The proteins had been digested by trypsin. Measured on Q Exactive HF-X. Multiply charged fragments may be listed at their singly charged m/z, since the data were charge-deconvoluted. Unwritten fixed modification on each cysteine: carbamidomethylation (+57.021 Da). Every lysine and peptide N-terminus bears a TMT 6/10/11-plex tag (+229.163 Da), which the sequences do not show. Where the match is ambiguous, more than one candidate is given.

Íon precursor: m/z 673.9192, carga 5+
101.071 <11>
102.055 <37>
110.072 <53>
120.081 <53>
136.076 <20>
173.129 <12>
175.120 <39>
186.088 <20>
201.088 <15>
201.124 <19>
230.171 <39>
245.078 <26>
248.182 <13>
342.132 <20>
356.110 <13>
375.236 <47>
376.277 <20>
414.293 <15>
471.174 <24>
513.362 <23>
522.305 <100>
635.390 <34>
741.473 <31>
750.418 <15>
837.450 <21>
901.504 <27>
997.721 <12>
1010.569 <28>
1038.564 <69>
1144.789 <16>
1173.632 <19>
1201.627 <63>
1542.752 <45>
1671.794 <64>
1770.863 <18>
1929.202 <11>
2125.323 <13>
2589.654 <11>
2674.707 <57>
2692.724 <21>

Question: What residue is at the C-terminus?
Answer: It is arginine (R).

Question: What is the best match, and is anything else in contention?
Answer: ALVLDCHYPEDEVGQEDEAESDIFSIR (0.99)

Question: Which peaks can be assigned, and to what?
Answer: y1 at 175.120, y3 at 375.236, y4 at 522.305, y5 at 635.390, y6 at 750.418, y7 at 837.450, b2 at 414.293, b3 at 513.362, b5 at 741.473, b6 at 901.504, b7 at 1038.564, b8 at 1201.627, b11 at 1542.752, b12 at 1671.794, b13 at 1770.863, a7 at 1010.569, a8 at 1173.632, internal SI-CO at 173.129, internal GQ at 186.088, internal EA at 201.088, internal SI at 201.124, internal ED at 245.078, internal PED at 342.132, internal PEDE at 471.174, Imm-Q at 101.071, Imm-E at 102.055, Imm-H at 110.072, Imm-F at 120.081, Imm-Y at 136.076, tag ion at 230.171

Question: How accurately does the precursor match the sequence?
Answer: m/z (calc) = 673.9194; error = -0.4 ppm.

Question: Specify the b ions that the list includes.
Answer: b2, b3, b5, b6, b7, b8, b11, b12 and b13.

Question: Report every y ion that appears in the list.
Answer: y1, y3, y4, y5, y6 and y7.

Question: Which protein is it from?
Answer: Complement component 1 Q subcomponent-binding protein, mitochondrial (C1QBP, Q07021), residues 181 to 207.